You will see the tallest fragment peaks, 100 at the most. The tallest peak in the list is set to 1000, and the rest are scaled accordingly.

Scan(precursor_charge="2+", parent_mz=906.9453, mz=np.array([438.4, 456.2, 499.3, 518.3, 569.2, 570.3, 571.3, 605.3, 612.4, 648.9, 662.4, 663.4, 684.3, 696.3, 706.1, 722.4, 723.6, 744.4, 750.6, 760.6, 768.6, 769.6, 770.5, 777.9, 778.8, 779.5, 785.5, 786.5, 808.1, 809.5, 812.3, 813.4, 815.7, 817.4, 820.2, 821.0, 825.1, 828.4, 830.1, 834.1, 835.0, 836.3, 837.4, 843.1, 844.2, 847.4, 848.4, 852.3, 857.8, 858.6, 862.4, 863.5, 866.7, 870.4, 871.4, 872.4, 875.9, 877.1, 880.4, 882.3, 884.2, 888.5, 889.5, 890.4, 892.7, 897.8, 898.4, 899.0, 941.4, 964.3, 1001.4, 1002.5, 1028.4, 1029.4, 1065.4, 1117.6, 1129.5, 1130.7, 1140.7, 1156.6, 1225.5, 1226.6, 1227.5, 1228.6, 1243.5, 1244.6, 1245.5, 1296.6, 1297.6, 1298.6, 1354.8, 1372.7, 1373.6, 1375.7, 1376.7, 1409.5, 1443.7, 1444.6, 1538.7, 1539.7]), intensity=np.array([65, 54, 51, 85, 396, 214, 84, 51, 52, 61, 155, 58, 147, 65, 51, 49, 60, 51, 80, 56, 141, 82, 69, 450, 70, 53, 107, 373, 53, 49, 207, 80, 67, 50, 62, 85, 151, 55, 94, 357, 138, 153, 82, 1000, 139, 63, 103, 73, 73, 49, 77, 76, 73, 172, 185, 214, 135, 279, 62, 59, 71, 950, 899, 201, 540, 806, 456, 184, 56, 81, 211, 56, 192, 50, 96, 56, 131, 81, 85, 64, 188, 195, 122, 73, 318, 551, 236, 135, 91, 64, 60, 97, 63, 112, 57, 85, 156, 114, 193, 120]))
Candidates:
1. KLQAESQSEKDMYQK (0.99)
Calculated mass: 1811.8724 Da
Intensity explained: 45%
Bonds covered: 13 of 14
Observed mass: 1811.876 Da
Order not fixed by the main ion series: Q14-K15
Fragment assignments:
y4: 569.2
y5: 684.3
y6: 812.3
y7: 941.4
y8: 1028.4
y9: 1156.6
y10: 1243.5
y11: 1372.7
y12: 1443.7
y12 2+: 722.4
y13 2+: 786.5
y14 2+: 843.1
b5: 570.3
b7: 785.5
b8: 872.4
b9: 1001.4
b10: 1129.5
b11: 1244.6
b12: 1375.7
b13: 1538.7
y10-H2O: 1225.5
b11-H2O: 1226.6
b14 2+ or y14-H2O 2+: 834.1
p-H2O 2+: 897.8
b5 M+1: 571.3
y6 M+1: 813.4
b9 M+1: 1002.5
y8 M+1: 1029.4
b10 M+1: 1130.7
b11 M+1: 1245.5
y11 M+1: 1373.6
b12 M+1: 1376.7
y12 M+1: 1444.6
b13 M+1: 1539.7

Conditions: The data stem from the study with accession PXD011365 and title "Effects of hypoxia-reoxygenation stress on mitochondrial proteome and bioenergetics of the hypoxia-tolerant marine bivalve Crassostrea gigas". Sample species: Magallana gigas. Conditions of this sample: material: gill mitochondria; extract: phosphoprotein-enriched mitochondrial proteins. enzyme=trypsin. Expect fragment mass errors of up to 0.5 m/z.